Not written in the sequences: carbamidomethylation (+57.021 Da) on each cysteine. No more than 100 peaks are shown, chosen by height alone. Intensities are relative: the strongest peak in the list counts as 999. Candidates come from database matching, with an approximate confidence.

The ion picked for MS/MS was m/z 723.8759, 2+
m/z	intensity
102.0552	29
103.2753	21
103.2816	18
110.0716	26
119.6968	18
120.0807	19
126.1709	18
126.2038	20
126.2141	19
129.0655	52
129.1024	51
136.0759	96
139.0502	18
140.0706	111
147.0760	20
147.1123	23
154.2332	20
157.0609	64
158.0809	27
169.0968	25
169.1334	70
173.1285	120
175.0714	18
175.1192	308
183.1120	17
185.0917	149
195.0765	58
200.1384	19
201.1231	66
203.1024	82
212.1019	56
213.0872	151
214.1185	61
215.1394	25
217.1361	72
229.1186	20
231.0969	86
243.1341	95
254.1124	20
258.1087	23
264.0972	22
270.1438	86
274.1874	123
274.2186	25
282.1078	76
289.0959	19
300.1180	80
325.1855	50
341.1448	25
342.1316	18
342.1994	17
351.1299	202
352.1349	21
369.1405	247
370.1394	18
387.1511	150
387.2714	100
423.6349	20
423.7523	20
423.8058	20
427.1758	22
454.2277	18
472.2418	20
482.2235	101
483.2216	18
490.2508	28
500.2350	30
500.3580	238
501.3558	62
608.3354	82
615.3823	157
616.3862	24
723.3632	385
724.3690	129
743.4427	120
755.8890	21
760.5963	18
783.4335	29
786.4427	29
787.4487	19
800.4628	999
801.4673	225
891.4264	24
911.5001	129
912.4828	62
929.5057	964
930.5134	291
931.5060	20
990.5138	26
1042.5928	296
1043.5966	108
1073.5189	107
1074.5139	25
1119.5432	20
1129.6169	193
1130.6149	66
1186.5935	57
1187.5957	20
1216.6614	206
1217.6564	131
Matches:
1) ETSSLEGQDLLVR (0.99)
Chemical formula: C60H103N17O24; Matched intensity: 64%; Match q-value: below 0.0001; Taxon: Drosophila melanogaster
Peak annotations:
y1 175.12
y2 274.19
y3 387.27
y4 500.36
y5 615.38
y6 743.44
y7 800.46
y8 929.51
y9 1042.59
y10 1129.62
y11 1216.66
b2 231.10
y7-17 783.43
y8-18 911.50
y8-17 912.48
b2-18 213.09
b3-18 300.12
b4-18 387.15
b5-18 500.24
a1 102.06
a2 203.10
int(SS-28) 147.08
int(SS-18) 157.06
int(SL-28) 173.13
int(SS) 175.07
int(SL-18) 183.11
int(SL) 201.12
int(LE-28) 215.14
int(DL) 229.12
int(LE) 243.13
y5 isotope 616.39
y7 isotope 801.47
y8 isotope 930.51
y9 isotope 1043.60
y10 isotope 1130.61
y11 isotope 1217.66

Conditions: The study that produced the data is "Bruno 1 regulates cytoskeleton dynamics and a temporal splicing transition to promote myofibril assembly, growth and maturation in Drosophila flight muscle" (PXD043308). Source organism: Drosophila melanogaster. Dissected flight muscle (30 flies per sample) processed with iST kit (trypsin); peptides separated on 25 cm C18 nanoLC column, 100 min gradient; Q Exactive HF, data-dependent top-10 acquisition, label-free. Sample details: material: flight muscle. The digestion used trypsin. For these measurements the instrument was Q Exactive HF and fragmentation was done by HCD.